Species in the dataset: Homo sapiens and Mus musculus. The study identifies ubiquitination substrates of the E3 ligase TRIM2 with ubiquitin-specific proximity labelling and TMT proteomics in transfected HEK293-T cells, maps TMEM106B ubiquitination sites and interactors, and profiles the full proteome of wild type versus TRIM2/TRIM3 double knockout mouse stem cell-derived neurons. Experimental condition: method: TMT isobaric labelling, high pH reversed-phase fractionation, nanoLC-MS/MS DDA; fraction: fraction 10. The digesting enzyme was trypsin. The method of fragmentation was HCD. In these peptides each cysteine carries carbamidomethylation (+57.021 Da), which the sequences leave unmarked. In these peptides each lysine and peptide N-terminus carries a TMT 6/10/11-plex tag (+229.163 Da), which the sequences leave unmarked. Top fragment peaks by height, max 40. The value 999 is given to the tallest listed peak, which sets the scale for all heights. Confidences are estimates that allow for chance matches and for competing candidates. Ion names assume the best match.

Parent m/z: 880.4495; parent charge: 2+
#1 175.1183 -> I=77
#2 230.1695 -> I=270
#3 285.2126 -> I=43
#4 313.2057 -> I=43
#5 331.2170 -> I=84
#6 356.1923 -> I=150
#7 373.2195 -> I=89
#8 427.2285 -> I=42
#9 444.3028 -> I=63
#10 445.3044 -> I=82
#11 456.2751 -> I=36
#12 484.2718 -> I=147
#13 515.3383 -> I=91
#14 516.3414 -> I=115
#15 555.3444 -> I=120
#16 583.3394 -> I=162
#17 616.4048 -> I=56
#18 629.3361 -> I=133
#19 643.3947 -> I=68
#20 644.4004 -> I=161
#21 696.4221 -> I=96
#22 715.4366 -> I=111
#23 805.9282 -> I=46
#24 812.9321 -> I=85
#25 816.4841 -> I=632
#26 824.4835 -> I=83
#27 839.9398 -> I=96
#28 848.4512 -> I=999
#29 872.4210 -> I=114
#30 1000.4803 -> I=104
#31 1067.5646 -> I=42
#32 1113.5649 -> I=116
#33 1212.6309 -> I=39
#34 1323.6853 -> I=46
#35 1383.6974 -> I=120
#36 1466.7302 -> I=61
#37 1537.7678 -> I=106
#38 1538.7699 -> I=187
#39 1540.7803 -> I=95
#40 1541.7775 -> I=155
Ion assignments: parent-CH4SO++ (848.4512); cleaved tag (230.1695); b4-CH4SO (583.3394); y3-NH3 (356.1923); b3-CH4SO (484.2718); y6 (629.3361); y14 (1383.6974); y11 (1113.5649); y9 (872.4210); y10 (1000.4803); b5-CH4SO (696.4221); y3 (373.2195); b6-CH4SO (824.4835); y1 (175.1183); b13-H2O (1466.7302); b12-CH4SO (1323.6853); b9-CH4SO (1067.5646); y4-NH3 (427.2285); y12 (1212.6309)
Plausible peptides:
1. M(+15.99)GNVIQGGEGQAPTR	high, 95%
2. M(+15.99)GNVLQGGEGQAPTR	very low, 5%
The I/L forms fit the peaks equally well.
Monoisotopic mass: 1758.8886 Da
Mass error: -2.3 ppm